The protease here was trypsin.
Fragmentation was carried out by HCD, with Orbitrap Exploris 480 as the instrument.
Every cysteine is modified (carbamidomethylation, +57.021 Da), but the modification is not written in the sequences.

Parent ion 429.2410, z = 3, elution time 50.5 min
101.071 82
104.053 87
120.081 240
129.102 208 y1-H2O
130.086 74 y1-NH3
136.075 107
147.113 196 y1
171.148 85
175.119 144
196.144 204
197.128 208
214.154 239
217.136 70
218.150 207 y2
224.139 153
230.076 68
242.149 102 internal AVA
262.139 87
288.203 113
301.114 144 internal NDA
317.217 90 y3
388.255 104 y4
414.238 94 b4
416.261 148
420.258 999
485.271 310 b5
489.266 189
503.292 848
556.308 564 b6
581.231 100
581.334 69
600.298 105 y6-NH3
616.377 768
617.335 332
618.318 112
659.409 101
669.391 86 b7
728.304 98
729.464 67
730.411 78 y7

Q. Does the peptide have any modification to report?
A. Negative.

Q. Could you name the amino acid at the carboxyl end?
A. K, lysine.

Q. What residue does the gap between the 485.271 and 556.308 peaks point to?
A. For a gap of 71.037, the match is alanine (A), with residue mass 71.037.

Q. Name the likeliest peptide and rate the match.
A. KGLDAALNDAVAK
Match probability: 0.99

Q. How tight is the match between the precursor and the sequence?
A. The computed m/z is 429.2419; the error is therefore -2.0 ppm.

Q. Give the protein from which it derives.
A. Large ribosomal subunit protein bL28 (rpmB, Q8A999, Bacteroides thetaiotaomicron), residues 62 to 74; number of other genes with the same peptide: 2.

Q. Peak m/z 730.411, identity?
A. That's y7 at m/z 730.411, in other words the last 7 residues (LNDAVAK), charge 1+.

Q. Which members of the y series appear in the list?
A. y1, y2, y3, y4 and y7.